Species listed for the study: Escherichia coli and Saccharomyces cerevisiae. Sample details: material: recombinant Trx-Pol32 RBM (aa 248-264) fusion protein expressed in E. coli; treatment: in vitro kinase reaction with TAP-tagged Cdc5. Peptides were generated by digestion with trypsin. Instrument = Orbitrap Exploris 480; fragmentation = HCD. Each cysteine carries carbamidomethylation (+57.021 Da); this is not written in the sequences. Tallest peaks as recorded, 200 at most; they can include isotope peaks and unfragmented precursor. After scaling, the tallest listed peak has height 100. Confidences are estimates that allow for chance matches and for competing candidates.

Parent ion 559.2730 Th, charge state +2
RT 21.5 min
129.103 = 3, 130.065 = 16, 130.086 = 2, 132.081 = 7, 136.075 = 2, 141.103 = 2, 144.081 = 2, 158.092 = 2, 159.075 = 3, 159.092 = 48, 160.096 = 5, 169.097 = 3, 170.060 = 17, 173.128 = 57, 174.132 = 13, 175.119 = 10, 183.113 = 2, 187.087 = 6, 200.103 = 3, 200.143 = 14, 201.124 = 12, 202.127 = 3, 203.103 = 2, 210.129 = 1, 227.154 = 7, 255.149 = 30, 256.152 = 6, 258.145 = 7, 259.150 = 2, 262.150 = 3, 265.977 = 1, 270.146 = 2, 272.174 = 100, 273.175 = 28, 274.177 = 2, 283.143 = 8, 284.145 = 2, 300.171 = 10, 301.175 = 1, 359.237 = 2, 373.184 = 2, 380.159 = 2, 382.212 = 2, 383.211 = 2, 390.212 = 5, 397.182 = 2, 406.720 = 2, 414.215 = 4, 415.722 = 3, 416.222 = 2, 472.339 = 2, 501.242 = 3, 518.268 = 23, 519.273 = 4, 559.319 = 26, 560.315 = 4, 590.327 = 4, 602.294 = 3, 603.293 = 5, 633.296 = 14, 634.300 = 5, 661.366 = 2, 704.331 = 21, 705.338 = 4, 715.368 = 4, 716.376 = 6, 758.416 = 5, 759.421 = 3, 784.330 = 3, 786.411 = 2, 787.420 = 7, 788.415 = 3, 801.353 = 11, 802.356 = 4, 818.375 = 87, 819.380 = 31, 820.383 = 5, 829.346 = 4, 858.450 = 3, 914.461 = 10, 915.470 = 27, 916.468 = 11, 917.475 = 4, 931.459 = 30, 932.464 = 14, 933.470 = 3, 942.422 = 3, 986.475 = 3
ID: WLNADQQSR (99%)
Mods: none | Formula: C47H72N16O16 | Precursor error: +0.2 ppm | Bonds covered: 8 of 8 | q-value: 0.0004 | Protein: Aerobic glycerol-3-phosphate dehydrogenase (glpD, P13035) | Protein's organism: Escherichia coli | Measured neutral mass: 1116.531 Da | Specificity: one end was not made by the enzyme
Identified fragments:
y1: 175.119
y2: 262.150
y3: 390.212
y4: 518.268
y5: 633.296
y6: 704.331
y7: 818.375
y8: 931.459
b2: 300.171
b3: 414.215
y1-NH3: 158.092
y3-NH3: 373.184
y4-NH3: 501.242
y7-NH3: 801.353
b3-NH3: 397.182
a2: 272.174
immonium W: 159.092
immonium W 13C: 160.096
a2 13C: 273.175
a2 13C2: 274.177
b2 13C: 301.175
y4 13C: 519.273
y5 13C: 634.300
y6 13C: 705.338
y7-NH3 13C: 802.356
y7 13C: 819.380
y7 13C2: 820.383
y8 13C: 932.464
y8 13C2: 933.470